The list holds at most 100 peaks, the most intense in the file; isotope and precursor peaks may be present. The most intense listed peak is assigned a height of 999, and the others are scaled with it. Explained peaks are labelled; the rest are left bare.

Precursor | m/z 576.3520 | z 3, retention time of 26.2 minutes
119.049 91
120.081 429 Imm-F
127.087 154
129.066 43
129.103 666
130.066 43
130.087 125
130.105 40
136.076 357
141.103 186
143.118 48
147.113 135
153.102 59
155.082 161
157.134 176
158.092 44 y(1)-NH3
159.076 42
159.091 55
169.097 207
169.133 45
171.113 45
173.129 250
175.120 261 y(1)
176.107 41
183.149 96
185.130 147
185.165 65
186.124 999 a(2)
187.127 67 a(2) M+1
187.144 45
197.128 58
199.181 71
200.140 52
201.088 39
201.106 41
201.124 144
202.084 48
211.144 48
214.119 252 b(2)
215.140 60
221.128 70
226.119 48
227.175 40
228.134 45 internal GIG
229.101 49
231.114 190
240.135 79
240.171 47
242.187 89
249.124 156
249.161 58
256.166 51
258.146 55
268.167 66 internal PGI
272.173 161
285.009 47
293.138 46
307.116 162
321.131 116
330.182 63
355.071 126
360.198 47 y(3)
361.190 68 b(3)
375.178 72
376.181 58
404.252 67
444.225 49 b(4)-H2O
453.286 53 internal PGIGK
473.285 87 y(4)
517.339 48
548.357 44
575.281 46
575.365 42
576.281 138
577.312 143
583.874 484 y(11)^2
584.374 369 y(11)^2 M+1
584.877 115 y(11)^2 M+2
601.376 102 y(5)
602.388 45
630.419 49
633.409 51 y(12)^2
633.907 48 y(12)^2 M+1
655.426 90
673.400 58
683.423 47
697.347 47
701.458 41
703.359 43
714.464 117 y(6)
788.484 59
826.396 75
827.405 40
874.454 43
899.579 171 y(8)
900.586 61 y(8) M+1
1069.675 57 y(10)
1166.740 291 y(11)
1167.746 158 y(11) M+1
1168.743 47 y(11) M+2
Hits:
  NVFTVPGIGKLKLANR | 0.99
Mods: none
Precursor mass error: +5.1 ppm
Intensity explained: 40%
Bonds covered: 11 of 15
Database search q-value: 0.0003
From protein: Viral histone-like protein (hupB, A0A0K2GIF8)
Neutral mass: 1726.034 Da
Order not shown by the fragments: N1-V2, G7-I8, G9-K10, A14-N15

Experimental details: This sample is of Nitrospira moscoviensis origin. Enzymatic digestion was performed using trypsin. Instrument of acquisition: Q Exactive.